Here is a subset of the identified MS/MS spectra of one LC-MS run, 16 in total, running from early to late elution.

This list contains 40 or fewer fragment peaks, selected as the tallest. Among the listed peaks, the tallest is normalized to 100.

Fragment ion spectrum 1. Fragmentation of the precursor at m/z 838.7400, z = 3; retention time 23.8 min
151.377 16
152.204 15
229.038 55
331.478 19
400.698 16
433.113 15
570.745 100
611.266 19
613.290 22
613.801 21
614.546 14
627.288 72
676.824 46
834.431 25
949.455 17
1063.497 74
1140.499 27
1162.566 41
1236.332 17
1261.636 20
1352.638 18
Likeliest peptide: TKDEHAQSNEIVVNDSGSDNVKK
Probability correct: 90%
Modified residues: none
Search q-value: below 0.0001
Protein: Ankyrin-3 (ANK3, Q12955)
Taxon: Homo sapiens
Ions assigned: 570.75 is b10 2+, 1063.50 is y10, 627.29 is b11 2+, 676.82 is b12 2+, 1162.57 is y11, 1140.50 is b10, 834.43 is y8, 1261.64 is y12, 1352.64 is b12, 949.46 is y9

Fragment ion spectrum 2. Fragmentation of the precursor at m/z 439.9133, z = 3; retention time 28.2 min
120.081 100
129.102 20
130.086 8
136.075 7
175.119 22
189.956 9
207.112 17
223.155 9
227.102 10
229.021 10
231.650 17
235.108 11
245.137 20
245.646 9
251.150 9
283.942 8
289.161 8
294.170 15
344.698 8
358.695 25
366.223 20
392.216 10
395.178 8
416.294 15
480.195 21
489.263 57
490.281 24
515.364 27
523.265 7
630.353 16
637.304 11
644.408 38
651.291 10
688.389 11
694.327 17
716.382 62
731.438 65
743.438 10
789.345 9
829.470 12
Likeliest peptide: HRPVPEIPGSTK
Probability correct: 90%
Modified residues: none
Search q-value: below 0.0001
Protein: Arf-GAP with Rho-GAP domain, ANK repeat and PH domain-containing protein 2 (ARAP2, Q8WZ64)
Taxon: Homo sapiens
Ions assigned: 716.38 is b6, 489.26 is y5, 358.70 is b6 2+, 490.28 is b4, 129.10 is y1-H2O, 245.14 is y5 2+, 294.17 is b2, 829.47 is b7, 688.39 is a6, 392.22 is y4, 245.65 is b4 2+, 130.09 is y1-NH3
Likely interfering peptide: FSEVLKR, 2+, precursor 439.76. Ions: 175.12 is y1, 235.11 is b2, 416.29 is y3, 515.36 is y4, 644.41 is y5, 731.44 is y6

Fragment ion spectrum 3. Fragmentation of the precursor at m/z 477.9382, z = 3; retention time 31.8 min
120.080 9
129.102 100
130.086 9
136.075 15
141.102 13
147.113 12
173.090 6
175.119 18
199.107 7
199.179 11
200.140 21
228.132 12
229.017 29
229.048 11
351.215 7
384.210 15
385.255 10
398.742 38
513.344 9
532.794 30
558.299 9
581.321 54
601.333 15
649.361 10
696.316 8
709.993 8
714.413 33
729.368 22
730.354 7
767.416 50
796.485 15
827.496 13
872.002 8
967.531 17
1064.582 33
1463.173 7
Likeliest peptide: AKAPPSLPHSASLR
Probability correct: 90%
Modified residues: none
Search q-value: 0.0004
Protein: Ras GTPase-activating protein nGAP (RASAL2, Q9UJF2)
Taxon: Homo sapiens
Ions assigned: 581.32 is y11 2+, 767.42 is y7, 1064.58 is y10, 532.79 is y10 2+, 200.14 is b2, 175.12 is y1, 967.53 is y9, 384.21 is y7 2+

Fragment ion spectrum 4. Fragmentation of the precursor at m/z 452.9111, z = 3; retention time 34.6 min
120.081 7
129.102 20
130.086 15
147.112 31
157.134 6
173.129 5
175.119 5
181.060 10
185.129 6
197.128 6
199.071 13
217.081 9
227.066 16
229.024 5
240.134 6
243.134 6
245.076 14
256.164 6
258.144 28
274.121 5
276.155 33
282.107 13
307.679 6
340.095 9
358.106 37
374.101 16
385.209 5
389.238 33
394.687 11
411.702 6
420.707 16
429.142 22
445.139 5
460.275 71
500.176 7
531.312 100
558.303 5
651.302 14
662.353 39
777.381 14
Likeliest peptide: QLTLLHSSTNSR
Probability correct: 90%
Modified residues: none
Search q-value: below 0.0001
Protein: Protein prune homolog 2 (PRUNE2, Q8WUY3)
Taxon: Homo sapiens
Ions assigned: 651.30 is y6, 394.69 is y7 2+, 558.30 is y10 2+, 175.12 is y1
Likely interfering peptide: EDMAALEK, 2+, precursor 453.71. Ions: 147.11 is y1, 245.08 is b2, 276.16 is y2, 389.24 is y3, 460.28 is y4, 531.31 is y5, 662.35 is y6, 777.38 is y7

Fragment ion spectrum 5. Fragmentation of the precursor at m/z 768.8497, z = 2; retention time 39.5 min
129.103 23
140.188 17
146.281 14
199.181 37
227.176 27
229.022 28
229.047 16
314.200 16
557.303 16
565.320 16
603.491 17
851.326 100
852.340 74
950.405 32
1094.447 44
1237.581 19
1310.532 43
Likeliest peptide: LLSEGSVGGESEGC(+57.02)R
Probability correct: 90%
Modified residues: carbamidomethylation on C14
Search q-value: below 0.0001
Protein: Rho family-interacting cell polarization regulator 2 (RIPOR2, Q9Y4F9)
Taxon: Homo sapiens
Ions assigned: 851.33 is y8, 1094.45 is y11, 1310.53 is y13, 199.18 is a2, 950.41 is y9, 227.18 is b2

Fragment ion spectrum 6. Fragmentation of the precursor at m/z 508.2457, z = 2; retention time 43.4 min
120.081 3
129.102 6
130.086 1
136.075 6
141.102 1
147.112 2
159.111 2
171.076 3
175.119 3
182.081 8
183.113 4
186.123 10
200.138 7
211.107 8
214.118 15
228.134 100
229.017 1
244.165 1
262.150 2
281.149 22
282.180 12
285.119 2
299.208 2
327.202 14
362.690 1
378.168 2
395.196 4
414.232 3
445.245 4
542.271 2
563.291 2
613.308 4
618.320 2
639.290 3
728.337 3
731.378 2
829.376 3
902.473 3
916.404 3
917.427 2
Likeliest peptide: VSTDAFYGR
Probability correct: 90%
Modified residues: none
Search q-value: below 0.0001
Protein: Junctional cadherin 5-associated protein (JCAD, Q9P266)
Taxon: Homo sapiens
Ions assigned: 136.08 is imm(Y), 395.20 is y3, 613.31 is y5, 829.38 is y7, 916.40 is y8, 728.34 is y6, 175.12 is y1, 120.08 is imm(F), 542.27 is y4, 159.11 is a2

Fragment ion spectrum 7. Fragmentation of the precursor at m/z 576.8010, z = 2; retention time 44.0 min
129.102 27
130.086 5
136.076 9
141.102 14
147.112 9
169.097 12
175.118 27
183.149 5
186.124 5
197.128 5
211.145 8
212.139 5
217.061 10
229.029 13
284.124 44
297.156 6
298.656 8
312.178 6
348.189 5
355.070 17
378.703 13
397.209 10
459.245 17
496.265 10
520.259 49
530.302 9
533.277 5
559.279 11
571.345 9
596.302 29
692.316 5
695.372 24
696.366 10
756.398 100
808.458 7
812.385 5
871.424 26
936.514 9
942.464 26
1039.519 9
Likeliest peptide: IPADPEAGGIGR
Probability correct: 99%
Modified residues: none
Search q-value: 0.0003
Protein: DDB1- and CUL4-associated factor 5 (DCAF5, Q96JK2)
Taxon: Homo sapiens
Ions assigned: 756.40 is y8, 520.26 is y11 2+, 284.12 is PAD internal, 175.12 is y1, 871.42 is y9, 942.46 is y10, 141.10 is PA-CO internal, 378.70 is y8 2+, 169.10 is PA internal, 397.21 is b4, 1039.52 is y11, 530.30 is y6, 211.15 is b2, 183.15 is a2

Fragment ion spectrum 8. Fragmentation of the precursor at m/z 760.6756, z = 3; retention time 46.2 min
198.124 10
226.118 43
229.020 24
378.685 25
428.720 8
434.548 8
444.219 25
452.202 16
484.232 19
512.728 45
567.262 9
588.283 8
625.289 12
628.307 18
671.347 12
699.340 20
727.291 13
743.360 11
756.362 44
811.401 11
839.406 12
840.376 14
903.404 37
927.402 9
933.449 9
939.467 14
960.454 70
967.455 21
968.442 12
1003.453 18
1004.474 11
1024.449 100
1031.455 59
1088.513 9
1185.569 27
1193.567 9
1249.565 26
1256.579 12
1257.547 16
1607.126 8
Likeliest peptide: DRTAPSAGM(+15.99)QPQPSLC(+57.02)SSAM(+15.99)R
Probability correct: 99%
Modified residues: oxidation on M9, carbamidomethylation on C16 and oxidation on M20
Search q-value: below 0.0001
Protein: Calcium/calmodulin-dependent protein kinase type II subunit gamma (CAMK2G, Q13555)
Taxon: Homo sapiens
Ions assigned: 1024.45 is y9, 960.45 is y9-CH4SO, 1031.46 is b10, 512.73 is y9 2+, 756.36 is b8, 226.12 is QP internal, 903.40 is b9, 1185.57 is y11-CH4SO, 1249.57 is y11, 378.69 is b8 2+, 444.22 is b4, 967.46 is b10-CH4SO, 699.34 is b7, 628.31 is b6, 452.20 is b9 2+, 840.38 is y7, 727.29 is y6, 625.29 is y11 2+, 671.35 is a7, 1256.58 is b12, 839.41 is b9-CH4SO, 198.12 is QP-CO internal, 927.40 is y8, 567.26 is y5, 1088.51 is y10-CH4SO

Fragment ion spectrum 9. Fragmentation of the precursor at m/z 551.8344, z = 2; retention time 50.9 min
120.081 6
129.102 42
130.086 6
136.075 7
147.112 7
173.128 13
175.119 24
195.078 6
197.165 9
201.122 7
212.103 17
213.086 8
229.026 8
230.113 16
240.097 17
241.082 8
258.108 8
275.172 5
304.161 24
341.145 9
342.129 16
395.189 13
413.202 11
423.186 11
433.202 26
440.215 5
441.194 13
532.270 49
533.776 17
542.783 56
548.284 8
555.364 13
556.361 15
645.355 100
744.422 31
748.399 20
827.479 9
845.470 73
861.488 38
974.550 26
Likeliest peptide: KLLSLC(+57.02)LQK
Probability correct: 90%
Modified residues: carbamidomethylation on C6
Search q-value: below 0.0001
Protein: STE20/SPS1-related proline-alanine-rich protein kinase (STK39, Q9UEW8)
Taxon: Homo sapiens
Ions assigned: 129.10 is y1-H2O, 861.49 is y7, 748.40 is y6, 548.28 is y4, 147.11 is y1, 130.09 is y1-NH3, 275.17 is y2

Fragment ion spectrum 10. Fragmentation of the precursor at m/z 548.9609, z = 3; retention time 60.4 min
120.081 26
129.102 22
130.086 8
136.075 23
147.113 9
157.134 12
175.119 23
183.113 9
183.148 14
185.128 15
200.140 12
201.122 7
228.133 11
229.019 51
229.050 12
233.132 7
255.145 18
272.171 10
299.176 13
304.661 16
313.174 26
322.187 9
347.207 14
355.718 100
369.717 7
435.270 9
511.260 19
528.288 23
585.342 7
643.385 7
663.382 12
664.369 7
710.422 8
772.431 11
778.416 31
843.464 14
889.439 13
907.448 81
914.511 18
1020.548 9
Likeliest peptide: RKENPIEDDLIFR
Probability correct: 99%
Modified residues: none
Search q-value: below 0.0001
Protein: Tripartite motif-containing protein 2 (TRIM2, Q9C040)
Taxon: Homo sapiens
Ions assigned: 907.45 is y7, 778.42 is y6, 120.08 is imm(F), 313.17 is b5 2+, 528.29 is b4, 175.12 is y1, 511.26 is b4-NH3, 304.66 is b5-NH3 2+, 889.44 is y7-H2O, 663.38 is y5, 322.19 is y2, 435.27 is y3, 369.72 is b6 2+

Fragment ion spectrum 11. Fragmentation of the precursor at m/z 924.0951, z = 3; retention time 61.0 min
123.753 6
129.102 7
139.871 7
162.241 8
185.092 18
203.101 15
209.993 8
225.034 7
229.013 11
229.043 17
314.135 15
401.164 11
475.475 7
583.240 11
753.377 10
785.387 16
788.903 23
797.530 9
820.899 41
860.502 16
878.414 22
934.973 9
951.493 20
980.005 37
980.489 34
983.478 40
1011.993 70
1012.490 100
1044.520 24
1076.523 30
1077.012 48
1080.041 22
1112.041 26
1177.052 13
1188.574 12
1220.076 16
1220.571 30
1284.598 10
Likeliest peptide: TTESEAEGPLDAPRPGPAM(+15.99)AGPLSSC(+57.02)R
Probability correct: 90%
Modified residues: oxidation on M19 and carbamidomethylation on C26
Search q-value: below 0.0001
Protein: F-box only protein 41 (FBXO41, Q8TF61)
Taxon: Homo sapiens
Ions assigned: 1012.49 is y20 2+ isotope, 1011.99 is y20 2+, 820.90 is y16 2+, 983.48 is y19 2+, 980.01 is y20-CH4SO 2+, 1220.57 is y24 2+ isotope, 1076.52 is y21 2+, 1112.04 is y22 2+, 1044.52 is y21-CH4SO 2+, 788.90 is y16-CH4SO 2+, 878.41 is y17 2+, 1080.04 is y22-CH4SO 2+, 951.49 is y19-CH4SO 2+, 185.09 is b2-H2O, 785.39 is y15 2+, 1220.08 is y24 2+, 314.14 is b3-H2O, 203.10 is b2, 401.16 is b4-H2O, 1284.60 is y25 2+, 934.97 is y18 2+

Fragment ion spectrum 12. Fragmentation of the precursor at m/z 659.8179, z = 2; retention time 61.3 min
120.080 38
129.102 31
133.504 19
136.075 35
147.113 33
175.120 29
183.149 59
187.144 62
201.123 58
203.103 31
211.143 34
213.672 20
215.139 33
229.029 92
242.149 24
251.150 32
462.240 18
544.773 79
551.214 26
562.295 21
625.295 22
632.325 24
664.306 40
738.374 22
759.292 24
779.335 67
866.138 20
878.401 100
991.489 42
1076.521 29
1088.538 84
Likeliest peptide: TEPLVDLESC(+57.02)R
Probability correct: 99%
Modified residues: carbamidomethylation on C10
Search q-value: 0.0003
Protein: Protein unc-80 homolog (UNC80, Q8N2C7)
Taxon: Homo sapiens
Ions assigned: 878.40 is y7, 1088.54 is y9, 544.77 is y9 2+, 779.34 is y6, 991.49 is y8, 664.31 is y5, 203.10 is a2, 175.12 is y1

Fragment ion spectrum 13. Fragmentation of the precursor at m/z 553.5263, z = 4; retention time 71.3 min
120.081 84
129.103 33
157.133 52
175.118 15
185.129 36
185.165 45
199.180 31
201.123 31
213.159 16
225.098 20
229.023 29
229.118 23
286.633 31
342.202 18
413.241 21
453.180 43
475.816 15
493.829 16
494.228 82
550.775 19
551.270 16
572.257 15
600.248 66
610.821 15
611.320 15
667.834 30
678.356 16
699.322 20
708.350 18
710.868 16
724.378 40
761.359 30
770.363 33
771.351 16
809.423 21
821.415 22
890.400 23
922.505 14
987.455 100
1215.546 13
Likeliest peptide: SHNNFVAILDLPEGEHQYK
Probability correct: 99%
Modified residues: none
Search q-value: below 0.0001
Protein: 5'-AMP-activated protein kinase subunit beta-1 (PRKAB1, Q9Y478)
Taxon: Homo sapiens
Ions assigned: 987.46 is y8, 120.08 is imm(F), 494.23 is y8 2+, 600.25 is b5, 157.13 is AI-CO internal, 453.18 is b4, 185.13 is AI internal, 770.36 is b7, 129.10 is y1-H2O, 201.12 is LD-CO internal, 761.36 is y6, 229.12 is LD internal, 890.40 is y7, 413.24 is AILD internal, 225.10 is b2, 699.32 is b6, 550.78 is y9 2+, 342.20 is ILD internal, 572.26 is a5, 1215.55 is y10

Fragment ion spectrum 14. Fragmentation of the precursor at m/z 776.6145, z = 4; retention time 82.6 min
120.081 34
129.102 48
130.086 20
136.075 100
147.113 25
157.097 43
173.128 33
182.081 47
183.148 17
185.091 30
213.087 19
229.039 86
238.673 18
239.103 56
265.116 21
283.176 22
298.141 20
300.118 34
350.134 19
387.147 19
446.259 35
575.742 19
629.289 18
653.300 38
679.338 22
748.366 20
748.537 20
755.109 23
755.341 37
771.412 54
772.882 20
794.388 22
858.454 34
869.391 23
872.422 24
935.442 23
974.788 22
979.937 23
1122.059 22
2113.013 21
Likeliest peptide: SPDSLEFSPGKESPSSDVFDHSPIDGLEK
Probability correct: 90%
Modified residues: none
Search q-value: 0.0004
Protein: Ankyrin-3 (ANK3, Q12955)
Taxon: Homo sapiens
Ions assigned: 771.41 is y7, 129.10 is y1-H2O, 157.10 is a2, 446.26 is y4, 300.12 is b3, 858.45 is y8, 120.08 is imm(F), 185.09 is b2, 147.11 is y1, 979.94 is y18 2+, 935.44 is y26 3+, 283.18 is PGK internal, 130.09 is y1-NH3, 387.15 is b4

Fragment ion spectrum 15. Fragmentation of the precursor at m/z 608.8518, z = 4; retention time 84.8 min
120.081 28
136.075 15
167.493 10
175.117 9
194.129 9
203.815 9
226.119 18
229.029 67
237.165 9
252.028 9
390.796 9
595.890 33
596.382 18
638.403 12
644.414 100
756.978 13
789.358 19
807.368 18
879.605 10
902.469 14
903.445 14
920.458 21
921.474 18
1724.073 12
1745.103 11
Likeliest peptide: (-17.03)-QIHPGFGSLPQPPLTLKPIRPR
Probability correct: 90%
Modified residues: cyclisation to pyroglutamate on the N-terminus
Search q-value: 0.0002
Protein: Early growth response protein 3 (EGR3, Q06889)
Taxon: Homo sapiens
Ions assigned: 644.41 is y11 2+, 595.89 is y10 2+, 120.08 is imm(F), 920.46 is b9, 789.36 is b8-H2O, 226.12 is PQ internal, 807.37 is b8, 903.45 is b9-NH3, 902.47 is b9-H2O, 756.98 is y13 2+, 638.40 is y5, 879.61 is y7, 175.12 is y1

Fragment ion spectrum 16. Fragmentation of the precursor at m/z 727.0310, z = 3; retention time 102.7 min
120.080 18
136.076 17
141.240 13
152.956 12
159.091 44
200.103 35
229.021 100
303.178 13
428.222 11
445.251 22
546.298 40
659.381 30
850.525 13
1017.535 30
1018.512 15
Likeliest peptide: AQINSFDSLWGETALTAAAGR
Probability correct: 90%
Modified residues: none
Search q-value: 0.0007
Protein: Protein TANC2 (TANC2, Q9HCD6)
Taxon: Homo sapiens
Ions assigned: 159.09 is imm(W), 546.30 is y6, 200.10 is b2, 659.38 is y7, 1017.54 is y11, 445.25 is y5, 120.08 is imm(F), 303.18 is y3, 428.22 is y5-NH3

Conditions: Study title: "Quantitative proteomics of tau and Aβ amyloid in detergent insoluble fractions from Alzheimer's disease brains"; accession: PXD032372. The specimen is from Homo sapiens. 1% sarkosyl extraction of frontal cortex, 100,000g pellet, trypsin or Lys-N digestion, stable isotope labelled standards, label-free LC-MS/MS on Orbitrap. Recorded for this sample: material: frontal cortex; clinical group: Alzheimer's disease. For digestion, trypsin was used. How were the spectra acquired? On Orbitrap Eclipse, using HCD.